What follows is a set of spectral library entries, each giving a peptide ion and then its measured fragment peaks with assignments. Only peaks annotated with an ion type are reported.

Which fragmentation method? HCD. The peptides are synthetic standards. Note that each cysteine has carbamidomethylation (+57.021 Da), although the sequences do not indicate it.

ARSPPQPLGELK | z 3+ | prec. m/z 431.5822
129.103, 3 "y1-H2O";
147.113, 2 "y1";
183.149, 3 "internal PL-CO";
206.619, 28 "b4^2";
211.119, 2 "b2-NH3";
211.144, 3 "internal PL";
226.119, 4 "internal PQ";
228.146, 4 "b2";
255.145, 25 "b5^2";
260.197, 7 "y2";
300.156, 2 "internal LGE";
310.169, 1 "b6-H2O^2";
310.661, 7 "b6-NH3^2";
315.178, 9 "b3";
319.175, 21 "b6^2";
323.171, 1 "internal PPQ";
328.703, 30 "y6^2";
359.188, 2 "b7-NH3^2";
367.701, 4 "b7^2";
397.208, 9 "internal PLGE";
410.203, 1 "internal SPPQ";
412.231, 14 "b4";
446.261, 15 "y4";
509.282, 1 "b5";
510.292, 5 "internal PLGEL";
559.346, 9 "y5";
609.347, 3 "a6";
637.342, 22 "b6";
638.390, 2 "y6-H2O";
656.398, 100 "y6";
767.431, 8 "y7-NH3"
Chance of being right: 99%